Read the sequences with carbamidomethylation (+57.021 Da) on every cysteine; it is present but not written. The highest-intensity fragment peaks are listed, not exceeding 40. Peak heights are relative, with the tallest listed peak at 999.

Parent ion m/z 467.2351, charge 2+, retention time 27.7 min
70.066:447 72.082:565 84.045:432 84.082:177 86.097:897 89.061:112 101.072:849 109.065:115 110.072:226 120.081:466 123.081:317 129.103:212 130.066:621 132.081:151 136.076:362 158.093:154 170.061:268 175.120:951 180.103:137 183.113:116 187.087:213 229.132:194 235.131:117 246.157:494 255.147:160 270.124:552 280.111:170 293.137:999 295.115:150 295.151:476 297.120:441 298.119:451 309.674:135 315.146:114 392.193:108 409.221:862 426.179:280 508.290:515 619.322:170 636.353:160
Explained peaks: 175.120 -> y_1; 246.157 -> y_2; 409.221 -> y_3; 508.290 -> y_4; 636.353 -> y_5; 298.119 -> b_2; 426.179 -> b_3; 158.093 -> y_1-NH3; 229.132 -> y_2-NH3; 392.193 -> y_3-NH3; 619.322 -> y_5-NH3; 280.111 -> b_2-H2O; 84.045 -> a_1; 270.124 -> a_2; 315.146 -> internal WQ; 72.082 -> immonium V; 101.072 -> immonium Q; 136.076 -> immonium Y
First choice: [-17.0265]-QWQVYAR
Chance of being right: 99%
Competing matches: none in contention
Modifications: cyclisation to pyroglutamate on the N-terminus | Elemental formula: C44H60N12O11 | Precursor mass error: +5.6 ppm | Explained intensity: 52% | Bond coverage: 5 of 6 | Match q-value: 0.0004 | Species: Nitrospira moscoviensis | Residues the ladder does not order: Q1-W2

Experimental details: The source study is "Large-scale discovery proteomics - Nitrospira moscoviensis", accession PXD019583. This sample is of Nitrospira moscoviensis origin. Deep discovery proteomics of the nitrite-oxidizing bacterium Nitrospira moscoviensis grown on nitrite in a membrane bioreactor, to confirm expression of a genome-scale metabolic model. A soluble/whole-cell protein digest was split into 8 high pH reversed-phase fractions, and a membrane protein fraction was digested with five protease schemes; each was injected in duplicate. Recorded for this sample: strain: M-1; genome: NZ_CP011801.1; material: cells; medium: NOB mineral salts medium with nitrite; setting: membrane bioreactor, steady state; extract: membrane protein fraction (DDM solubilised). Proteolytic enzyme: trypsin. The instrument in this experiment was Q Exactive.